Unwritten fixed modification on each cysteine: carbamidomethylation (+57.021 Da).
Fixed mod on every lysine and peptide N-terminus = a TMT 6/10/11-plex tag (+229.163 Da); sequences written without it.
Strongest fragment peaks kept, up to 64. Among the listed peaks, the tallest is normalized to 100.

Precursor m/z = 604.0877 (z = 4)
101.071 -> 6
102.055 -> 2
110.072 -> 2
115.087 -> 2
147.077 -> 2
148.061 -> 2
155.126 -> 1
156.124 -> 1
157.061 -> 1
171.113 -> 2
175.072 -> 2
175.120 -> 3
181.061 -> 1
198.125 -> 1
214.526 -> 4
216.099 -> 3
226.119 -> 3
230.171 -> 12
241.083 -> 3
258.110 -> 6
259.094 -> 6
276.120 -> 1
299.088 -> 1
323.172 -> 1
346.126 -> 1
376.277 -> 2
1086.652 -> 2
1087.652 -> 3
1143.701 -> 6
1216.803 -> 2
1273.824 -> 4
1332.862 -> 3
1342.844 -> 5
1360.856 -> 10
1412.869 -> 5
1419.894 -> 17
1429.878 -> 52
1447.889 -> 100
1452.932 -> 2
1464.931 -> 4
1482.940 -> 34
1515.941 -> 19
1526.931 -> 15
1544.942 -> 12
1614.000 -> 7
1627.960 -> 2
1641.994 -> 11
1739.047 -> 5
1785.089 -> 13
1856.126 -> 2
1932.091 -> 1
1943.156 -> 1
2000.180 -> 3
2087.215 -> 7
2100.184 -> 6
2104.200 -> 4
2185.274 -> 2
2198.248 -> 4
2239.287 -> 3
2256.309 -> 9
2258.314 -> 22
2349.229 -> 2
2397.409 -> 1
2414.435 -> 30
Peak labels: 148.061 y1; 276.120 y2; 1216.803 b5; 1273.824 b6; 1360.856 b7; 1447.889 b8; 1544.942 b9; 1641.994 b10; 1739.047 b11; 258.110 y2-H2O; 259.094 y2-NH3; 346.126 y3-NH3; 1342.844 b7-H2O; 1429.878 b8-H2O; 1526.931 b9-H2O; 1332.862 a7; 1419.894 a8; 1614.000 a10; 147.077 internal SS-CO; 157.061 internal SS-H2O; 175.072 internal SS; 198.125 internal PQ-CO; 216.099 internal QS; 226.119 internal PQ; 323.172 internal PPQ; 101.071 Q immonium; 102.055 E immonium; 230.171 tag ion
Top candidate: KSGKQGSSPPPPQSSQE, 0.99
Modified residues: only the fixed ones
Formula: C95[13C]12H176N25[15N]3O34
Bond coverage: 9 of 16
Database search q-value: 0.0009
From protein: E3 ubiquitin-protein ligase MARCHF6 (MARCHF6, O60337)
Position in protein: 894-910
Protein's organism: Homo sapiens

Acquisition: Taxonomy: Homo sapiens. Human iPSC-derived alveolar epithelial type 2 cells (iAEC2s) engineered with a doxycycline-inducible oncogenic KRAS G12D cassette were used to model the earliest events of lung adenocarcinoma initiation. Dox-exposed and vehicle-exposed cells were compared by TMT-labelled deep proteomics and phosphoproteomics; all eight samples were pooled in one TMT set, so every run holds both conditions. Sample conditions: strain: iPSC line with NKX2-1 GFP and SFTPC tdTomato reporters; material: iPSC-derived alveolar epithelial type 2 cells; genotype: doxycycline-inducible KRAS G12D in AAVS1; extract: whole proteome; tmt mix: doxycycline vs vehicle. Proteolytic enzyme: trypsin. Measurements were performed with Q Exactive HF-X as the instrument. Fragment peaks have been charge-reduced to 1+ wherever their charge could be determined.